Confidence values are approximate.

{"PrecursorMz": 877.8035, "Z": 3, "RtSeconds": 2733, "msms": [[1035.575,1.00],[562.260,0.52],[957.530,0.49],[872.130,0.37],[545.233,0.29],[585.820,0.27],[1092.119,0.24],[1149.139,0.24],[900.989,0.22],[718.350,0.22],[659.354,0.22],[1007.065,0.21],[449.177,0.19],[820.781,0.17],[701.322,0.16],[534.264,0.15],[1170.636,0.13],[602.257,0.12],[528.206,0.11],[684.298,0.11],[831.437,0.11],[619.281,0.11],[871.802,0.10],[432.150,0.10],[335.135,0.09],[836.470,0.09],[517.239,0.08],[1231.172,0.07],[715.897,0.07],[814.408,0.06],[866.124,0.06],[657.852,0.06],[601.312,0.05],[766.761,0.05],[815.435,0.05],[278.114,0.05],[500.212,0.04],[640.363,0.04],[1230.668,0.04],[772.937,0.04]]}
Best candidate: GNYNLGVLEQIIFPEIDIDKVNK
Certainty: 0.99
Theoretical neutral mass: 2630.3956 Da
Error: -2.6 ppm
Backbone bonds with an ion: 11 of 22
Measured neutral mass: 2630.389 Da
Order not shown by the fragments: G1-N2, Q10-I11, P14-K23
Marked peaks:
278.114 internal NY
335.135 b3
432.150 b4-NH3
449.177 b4
534.264 a5
545.233 b5-NH3
562.260 b5
585.820 y10^2
602.257 b6-NH3
619.281 b6
659.354 y11^2
701.322 b7-NH3
715.897 y12^2
718.350 b7
814.408 b8-NH3
820.781 y21^3
831.437 b8
836.470 y14^2
871.802 p-H2O^3
872.130 p-NH3^3
900.989 y15^2
957.530 y16^2
1007.065 y17^2
1035.575 y18^2
1092.119 y19^2
1149.139 y20^2
1170.636 y10
1230.668 y21^2
1231.172 y21^2 iso1

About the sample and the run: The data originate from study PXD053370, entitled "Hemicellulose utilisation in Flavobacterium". In terms of species, the sample is from Flavobacterium sp. F52. Conditions of this sample: material: whole cells; medium: minimal A medium with glucose. Proteins were digested with trypsin. Instrument | Orbitrap Fusion.